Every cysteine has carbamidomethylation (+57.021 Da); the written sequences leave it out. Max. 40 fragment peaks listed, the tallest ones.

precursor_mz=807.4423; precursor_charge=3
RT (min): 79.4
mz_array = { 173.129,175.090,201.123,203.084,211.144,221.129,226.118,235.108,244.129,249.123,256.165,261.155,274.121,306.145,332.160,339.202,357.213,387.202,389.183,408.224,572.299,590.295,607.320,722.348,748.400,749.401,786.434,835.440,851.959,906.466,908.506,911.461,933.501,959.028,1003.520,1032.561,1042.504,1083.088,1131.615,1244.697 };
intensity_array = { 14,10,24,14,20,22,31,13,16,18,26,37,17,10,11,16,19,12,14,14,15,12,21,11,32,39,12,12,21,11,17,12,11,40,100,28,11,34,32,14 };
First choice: GVVTFTISQDKIKPALDQAFNK, confident
Modifications: none
Mass error: -2.5 ppm
Explained intensity: 66%
Bonds covered: 14 of 21
Protein match: Trigger factor (tig, Q8CWZ6)
Location: 13-34
Organism: Streptococcus mutans
Annotation: 173.13 = int VT-CO, 201.12 = int VT, 221.13 = int TF-CO, 244.13 = y2-NH3, 249.12 = int TF, 256.17 = b3, 261.16 = y2, 339.20 = b4-H2O, 357.21 = b4, 408.22 = y3, 590.30 = y5-NH3, 607.32 = y5, 722.35 = y6, 851.96 = y15++, 906.47 = y8, 908.51 = y16++, 933.50 = b9, 959.03 = y17++, 1003.52 = y9, 1032.56 = y18++, 1083.09 = y19++, 1131.62 = y10, 1244.70 = y11

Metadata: The sample analysed here came from Streptococcus mutans serotype C. The proteins were cleaved with trypsin. Instrument: Q Exactive HF.